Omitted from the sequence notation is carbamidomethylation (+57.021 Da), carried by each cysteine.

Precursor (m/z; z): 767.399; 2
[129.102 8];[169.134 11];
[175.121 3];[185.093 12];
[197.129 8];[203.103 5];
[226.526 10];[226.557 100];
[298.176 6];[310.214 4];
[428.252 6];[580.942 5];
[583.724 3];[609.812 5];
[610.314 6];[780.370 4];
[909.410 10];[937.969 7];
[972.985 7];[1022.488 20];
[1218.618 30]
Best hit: TTLPVLENEFSQR (prob. 99%)
Modifications: none
Molecular formula: C67H108N18O23
Share of listed intensity explained: 39%
Protein: WW domain-containing protein (FOMPIDRAFT_162140, S8EGH5)
Neutral mass: 1532.783 Da
Fragment assignments:
[129.102 8] <n/a>;[169.134 11] <n/a>;
[175.121 3] <y1>;[185.093 12] <b2-H2O>;
[197.129 8] <n/a>;[203.103 5] <b2>;
[226.526 10] <n/a>;[226.557 100] <n/a>;
[298.176 6] <b3-H2O>;[310.214 4] <internal-LPV>;
[428.252 6] <n/a>;[580.942 5] <n/a>;
[583.724 3] <n/a>;[609.812 5] <y10^2>;
[610.314 6] <y10^2 isotope>;[780.370 4] <y6>;
[909.410 10] <y7>;[937.969 7] <n/a>;
[972.985 7] <n/a>;[1022.488 20] <y8>;
[1218.618 30] <y10>

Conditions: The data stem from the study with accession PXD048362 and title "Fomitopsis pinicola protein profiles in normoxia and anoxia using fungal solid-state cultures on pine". Derived from Fomitopsis pinicola. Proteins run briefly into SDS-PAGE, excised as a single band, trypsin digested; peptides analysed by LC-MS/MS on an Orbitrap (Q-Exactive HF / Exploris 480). Proteins were digested with trypsin. Tandem mass spectra were obtained on Orbitrap Exploris 480.